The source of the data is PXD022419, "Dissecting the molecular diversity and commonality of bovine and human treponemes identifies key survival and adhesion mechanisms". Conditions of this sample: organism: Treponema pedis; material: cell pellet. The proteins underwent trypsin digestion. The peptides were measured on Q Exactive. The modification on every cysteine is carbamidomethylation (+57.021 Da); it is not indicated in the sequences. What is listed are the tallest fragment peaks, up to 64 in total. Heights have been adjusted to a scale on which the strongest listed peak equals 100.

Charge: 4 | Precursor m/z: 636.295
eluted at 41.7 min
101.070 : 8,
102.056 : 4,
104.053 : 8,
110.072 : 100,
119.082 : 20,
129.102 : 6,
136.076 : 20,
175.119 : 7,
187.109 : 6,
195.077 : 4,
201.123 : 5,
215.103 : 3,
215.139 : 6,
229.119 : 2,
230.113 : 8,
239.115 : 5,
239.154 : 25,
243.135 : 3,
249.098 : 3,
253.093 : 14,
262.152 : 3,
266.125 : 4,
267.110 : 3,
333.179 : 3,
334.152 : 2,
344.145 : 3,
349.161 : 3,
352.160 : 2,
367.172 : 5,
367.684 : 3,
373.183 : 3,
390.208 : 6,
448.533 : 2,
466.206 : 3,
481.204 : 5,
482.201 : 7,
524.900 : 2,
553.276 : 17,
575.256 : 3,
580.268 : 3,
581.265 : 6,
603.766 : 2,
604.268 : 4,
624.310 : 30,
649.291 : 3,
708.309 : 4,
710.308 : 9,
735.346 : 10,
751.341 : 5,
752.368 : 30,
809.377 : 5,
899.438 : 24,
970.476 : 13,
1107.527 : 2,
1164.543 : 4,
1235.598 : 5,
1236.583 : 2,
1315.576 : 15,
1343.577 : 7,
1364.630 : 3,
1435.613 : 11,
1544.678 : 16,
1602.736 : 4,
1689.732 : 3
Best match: TQHDVEVMTHEAGHAFQAYQSR (very high, 99%)
Modifications: none | Intensity explained: 75% | Residues the ladder does not order: T1-Q2
Ion assignments: 175.12 [y_1+], 262.15 [y_2+], 390.21 [y_3+], 553.28 [y_4+], 624.31 [y_5+], 752.37 [y_6+], 899.44 [y_7+], 970.48 [y_8+], 1107.53 [y_9+], 1164.54 [y_10+], 1235.60 [y_11+], 1364.63 [y_12+], 751.34 [y_13++], 1602.74 [y_14+], 230.11 [b_2+], 367.17 [b_3+], 482.20 [b_4+], 581.27 [b_5+], 710.31 [b_6+], 809.38 [b_7+], 1435.61 [b_13+], 524.90 [b_14+++], 373.18 [y_3-NH3+], 735.35 [y_6-NH3+], 367.68 [y_6-H2O++], 349.16 [b_3-H2O+], 187.11 [DV-CO internal], 201.12 [VE-CO internal], 215.10 [DV internal], 229.12 [VE internal], 239.12 [TH internal], 249.10 [HE-H2O internal], 253.09 [HD internal], 266.13 [QH internal], 267.11 [HE internal], 344.15 [DVE internal], 352.16 [HDV internal], 481.20 [HDVE internal], 101.07 [Imm-Q], 102.06 [Imm-E], 104.05 [Imm-M], 110.07 [Imm-H], 136.08 [Imm-Y]